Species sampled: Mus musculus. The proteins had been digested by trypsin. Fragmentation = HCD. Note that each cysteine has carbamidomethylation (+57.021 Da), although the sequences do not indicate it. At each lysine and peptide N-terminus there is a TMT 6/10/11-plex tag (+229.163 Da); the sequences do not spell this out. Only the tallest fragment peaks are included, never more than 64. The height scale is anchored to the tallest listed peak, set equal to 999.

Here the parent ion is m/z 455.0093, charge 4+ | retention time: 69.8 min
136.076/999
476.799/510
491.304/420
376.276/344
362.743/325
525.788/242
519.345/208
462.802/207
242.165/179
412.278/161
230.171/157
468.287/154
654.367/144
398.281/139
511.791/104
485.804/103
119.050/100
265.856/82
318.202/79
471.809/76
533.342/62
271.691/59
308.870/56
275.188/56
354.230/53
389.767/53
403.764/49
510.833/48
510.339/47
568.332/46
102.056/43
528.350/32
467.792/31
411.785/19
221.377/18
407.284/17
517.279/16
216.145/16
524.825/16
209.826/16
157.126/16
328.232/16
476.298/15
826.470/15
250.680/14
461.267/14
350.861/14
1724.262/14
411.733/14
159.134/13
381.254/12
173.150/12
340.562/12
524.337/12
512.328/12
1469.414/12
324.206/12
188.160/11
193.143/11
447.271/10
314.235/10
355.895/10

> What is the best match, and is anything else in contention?
  RRLS(ph)VEIYDK: 0.99

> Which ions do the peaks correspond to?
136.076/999 [immonium Y]
476.799/510 [b6-H3PO4++]
491.304/420 [y2]
376.276/344 [y1]
362.743/325 [b4-H3PO4++]
525.788/242 [b6++]
519.345/208 [none]
462.802/207 [none]
242.165/179 [none]
412.278/161 [b5-H3PO4++]
230.171/157 [intact tag]
468.287/154 [none]
654.367/144 [y3]
398.281/139 [none]
511.791/104 [none]
485.804/103 [none]
119.050/100 [none]
265.856/82 [none]
318.202/79 [none]
471.809/76 [none]
533.342/62 [b7-H3PO4++]
271.691/59 [b2++]
308.870/56 [none]
275.188/56 [none]
354.230/53 [none]
389.767/53 [none]
403.764/49 [none]
510.833/48 [none]
510.339/47 [none]
568.332/46 [none]
102.056/43 [immonium E]
528.350/32 [none]
467.792/31 [none]
411.785/19 [none]
221.377/18 [none]
407.284/17 [none]
517.279/16 [b6-NH3++]
216.145/16 [none]
524.825/16 [none]
209.826/16 [none]
157.126/16 [none]
328.232/16 [b3++]
476.298/15 [none]
826.470/15 [none]
250.680/14 [none]
461.267/14 [b5++]
350.861/14 [b6+++]
1724.262/14 [none]
411.733/14 [b4++]
159.134/13 [none]
381.254/12 [none]
173.150/12 [none]
340.562/12 [none]
524.337/12 [none]
512.328/12 [none]
1469.414/12 [none]
324.206/12 [none]
188.160/11 [none]
193.143/11 [none]
447.271/10 [none]
314.235/10 [none]
355.895/10 [none]

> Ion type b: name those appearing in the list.
b2, b3, b4, b5 and b6.